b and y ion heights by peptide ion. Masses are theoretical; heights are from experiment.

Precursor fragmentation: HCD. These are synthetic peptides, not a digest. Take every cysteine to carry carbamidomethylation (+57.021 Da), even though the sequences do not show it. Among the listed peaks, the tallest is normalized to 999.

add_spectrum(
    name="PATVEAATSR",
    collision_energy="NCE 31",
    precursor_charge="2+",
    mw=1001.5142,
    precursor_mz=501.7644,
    mz_values=[169.10, 175.12, 270.14, 369.21, 434.24, 498.26, 505.27, 634.32, 733.38, 834.43, 905.47],
    intensity_values=[757, 106, 515, 91, 186, 349, 450, 981, 467, 999, 634],
    label=["b2", "y1", "b3", "b4", "y4", "b5", "y5", "y6", "y7", "y8", "y9"]
)

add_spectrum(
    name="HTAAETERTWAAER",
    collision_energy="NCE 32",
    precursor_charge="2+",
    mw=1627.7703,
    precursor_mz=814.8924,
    mz_values=[175.12, 239.11, 381.19, 446.24, 509.76, 510.23, 560.28, 611.28, 627.80, 660.32, 695.84, 727.84, 733.36, 740.32, 746.36, 889.46, 896.42, 1119.55, 1454.67, 1491.72],
    intensity_values=[999, 639, 120, 64, 60, 112, 280, 68, 80, 154, 198, 154, 179, 133, 153, 153, 96, 105, 495, 85],
    label=["y1", "b2", "b4", "y4", "y8^2", "b5", "y9^2", "b6", "b11^2", "y11^2", "y12^2", "b13^2", "y6", "b7", "y13^2", "y7", "b8", "y9", "b13", "y13"]
)

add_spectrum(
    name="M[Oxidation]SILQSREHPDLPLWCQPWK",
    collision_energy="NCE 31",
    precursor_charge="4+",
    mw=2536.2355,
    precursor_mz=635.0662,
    mz_values=[147.11, 235.07, 333.19, 348.16, 430.24, 437.54, 452.71, 475.24, 549.77, 557.78, 614.32, 655.81, 712.35, 718.33, 720.36, 760.88, 797.41, 817.42, 904.41, 961.48, 1017.50, 1098.54, 1114.55],
    intensity_values=[393, 51, 158, 91, 791, 177, 52, 91, 181, 346, 72, 931, 975, 746, 85, 260, 80, 470, 999, 223, 255, 173, 319],
    label=["y1", "b2", "y2", "b3", "y3", "b11^3", "y6^2", "b12^3", "b9^2", "y8^2", "y9^2", "b11^2", "b12^2", "y5", "y11^2", "b13^2", "y19^3", "b14^2", "y6", "b8", "y7", "b9", "y8"]
)

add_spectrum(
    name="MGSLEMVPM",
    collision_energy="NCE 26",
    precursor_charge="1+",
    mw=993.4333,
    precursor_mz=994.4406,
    mz_values=[247.11, 276.10, 346.18, 389.19, 477.22, 518.23, 649.27, 748.34, 845.39],
    intensity_values=[194, 33, 56, 49, 9, 313, 673, 999, 29],
    label=["y2", "b3", "y3", "b4", "y4", "b5", "b6", "b7", "b8"]
)

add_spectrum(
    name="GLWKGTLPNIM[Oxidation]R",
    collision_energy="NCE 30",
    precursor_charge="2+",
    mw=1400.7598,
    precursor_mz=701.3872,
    mz_values=[171.11, 175.12, 357.19, 485.29, 523.29, 542.31, 616.33, 643.36, 646.33, 756.44, 759.42, 853.49, 860.47, 917.49, 1045.58, 1080.62],
    intensity_values=[25, 69, 131, 20, 310, 69, 172, 51, 378, 106, 115, 719, 132, 999, 181, 21],
    label=["b2", "y1", "b3", "b4", "y9^2", "b5", "y10^2", "b6", "y5", "b7", "y6", "b8", "y7", "y8", "y9", "b10"]
)